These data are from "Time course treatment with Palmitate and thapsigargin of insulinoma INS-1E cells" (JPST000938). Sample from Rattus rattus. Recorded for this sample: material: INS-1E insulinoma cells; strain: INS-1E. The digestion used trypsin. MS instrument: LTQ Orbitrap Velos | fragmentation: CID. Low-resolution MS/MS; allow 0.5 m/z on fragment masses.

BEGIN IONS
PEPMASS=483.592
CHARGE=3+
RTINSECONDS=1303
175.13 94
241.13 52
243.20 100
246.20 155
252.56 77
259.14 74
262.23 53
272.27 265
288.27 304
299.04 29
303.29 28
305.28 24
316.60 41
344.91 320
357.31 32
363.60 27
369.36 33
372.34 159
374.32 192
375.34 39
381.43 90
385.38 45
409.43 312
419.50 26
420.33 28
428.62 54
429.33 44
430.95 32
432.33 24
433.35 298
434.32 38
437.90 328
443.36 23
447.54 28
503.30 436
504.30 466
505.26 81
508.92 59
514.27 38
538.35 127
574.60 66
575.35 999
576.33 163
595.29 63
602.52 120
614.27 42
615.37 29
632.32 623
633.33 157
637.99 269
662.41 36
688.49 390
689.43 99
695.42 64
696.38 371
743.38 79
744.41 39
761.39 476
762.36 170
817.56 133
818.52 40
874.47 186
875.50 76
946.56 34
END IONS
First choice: (itraq8)-QAALEEEQAR
Conf.: 0.99
Modified residues: an iTRAQ 8-plex tag on the N-terminus
Calculated monoisotopic mass: 1447.7574 Da
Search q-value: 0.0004
Neutral mass: 1447.754 Da
Residues whose order the peaks leave open: none
Fragment ions:
175.13 → y1+
246.20 → y2+
288.27 → b3++
316.60 → y5++
344.91 → b4++
372.34 → y6-H2O++
374.32 → y3+
375.34 → y3+ isotope
381.43 → y6++
409.43 → b5++
433.35 → b1+
434.32 → b1+ isotope
437.90 → y7++
503.30 → y4+
504.30 → b2+
505.26 → b2+ isotope
508.92 → y9++
538.35 → b7++
575.35 → b3+
576.33 → b3+ isotope
602.52 → b8++
632.32 → y5+
633.33 → y5+ isotope
637.99 → b9++
688.49 → b4+
689.43 → b4+ isotope
743.38 → y6-H2O+
744.41 → y6-H2O+ isotope
761.39 → y6+
762.36 → y6+ isotope
817.56 → b5+
818.52 → b5+ isotope
874.47 → y7+
875.50 → y7+ isotope
946.56 → b6+